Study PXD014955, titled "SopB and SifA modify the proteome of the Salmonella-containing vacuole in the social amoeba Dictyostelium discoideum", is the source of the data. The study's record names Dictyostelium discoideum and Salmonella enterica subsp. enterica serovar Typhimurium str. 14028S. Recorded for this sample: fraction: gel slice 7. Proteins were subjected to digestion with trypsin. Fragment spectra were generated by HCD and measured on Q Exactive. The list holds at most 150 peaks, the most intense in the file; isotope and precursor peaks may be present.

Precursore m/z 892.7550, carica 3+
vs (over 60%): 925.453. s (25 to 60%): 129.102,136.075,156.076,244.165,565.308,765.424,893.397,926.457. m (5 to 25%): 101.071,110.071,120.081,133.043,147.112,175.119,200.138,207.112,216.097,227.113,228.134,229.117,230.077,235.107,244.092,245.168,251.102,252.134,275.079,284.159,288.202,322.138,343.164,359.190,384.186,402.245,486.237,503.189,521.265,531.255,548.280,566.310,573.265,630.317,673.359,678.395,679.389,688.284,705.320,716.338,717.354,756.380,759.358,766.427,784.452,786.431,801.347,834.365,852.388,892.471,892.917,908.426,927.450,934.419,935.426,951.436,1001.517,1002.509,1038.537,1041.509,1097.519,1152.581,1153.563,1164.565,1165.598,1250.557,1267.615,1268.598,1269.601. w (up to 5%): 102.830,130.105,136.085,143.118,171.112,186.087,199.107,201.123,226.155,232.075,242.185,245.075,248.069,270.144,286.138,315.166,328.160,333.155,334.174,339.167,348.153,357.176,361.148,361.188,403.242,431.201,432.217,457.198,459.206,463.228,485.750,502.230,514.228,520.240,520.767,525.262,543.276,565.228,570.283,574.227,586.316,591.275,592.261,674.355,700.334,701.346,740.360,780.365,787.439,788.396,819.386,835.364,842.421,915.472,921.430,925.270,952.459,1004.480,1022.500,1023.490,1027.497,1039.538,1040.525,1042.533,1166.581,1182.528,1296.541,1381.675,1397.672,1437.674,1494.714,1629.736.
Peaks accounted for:
175.119: y1 +R
288.202: y2 +L
402.245: y3 +N
565.308: y4 +Y
678.395: y5 +I
765.424: y6 +S
925.453: y7 +C[Carbamidomethyl]
463.228: y7++
1038.537: y8 +I
1152.581: y9 +N
1267.615: y10 +D
235.107: b2 +AY
322.138: b3 +S
520.240: b5 +PT
591.275: b6 +A
705.320: b7 +N
852.388: b8 +F
1022.500: b10 +VA
1182.528: b11 +C[Carbamidomethyl]
548.280: y4-NH3
908.426: y7-NH3
502.230: b5-H2O
573.265: b6-H2O
688.284: b7-NH3
934.419: b9-NH3
1004.480: b10-H2O
207.112: a2
143.118: internal VA-CO
171.112: internal VA
186.087: internal AN
199.107: internal PT
200.138: internal NI-CO
201.123: internal SI
228.134: internal NI
229.117: internal LD
230.077: internal DN
232.075: internal AC[Carbamidomethyl]
248.069: internal C[Carbamidomethyl]S
251.102: internal YS
252.134: internal PTA-H2O
270.144: internal PTA
275.079: internal C[Carbamidomethyl]GG
286.138: internal SPT
333.155: internal ANF
348.153: internal YSP
357.176: internal SPTA
361.188: internal NFV
384.186: internal PTAN
503.189: internal DNIC[Carbamidomethyl]
531.255: internal PTANF
120.081: imm(F)
133.043: imm(C(cam))
136.075: imm(Y)
566.310: y4 M+1
766.427: y6 M+1
926.457: y7 M+1
935.426: b9-NH3 M+1
1039.538: y8 M+1
Proposed peptides:
  AYSPTANFVAC[Carbamidomethyl]GGLDNIC[Carbamidomethyl]SIYNLR [confident, 99%]
Modifications: carbamidomethylation on C11 and carbamidomethylation on C18; Calculated monoisotopic mass: 2675.2472 Da; Error: -1.5 ppm; Share of listed intensity explained: 54%; Protein: Guanine nucleotide-binding protein subunit beta (gpbA, P36408); Position in protein: 111-134; Taxon: Dictyostelium discoideum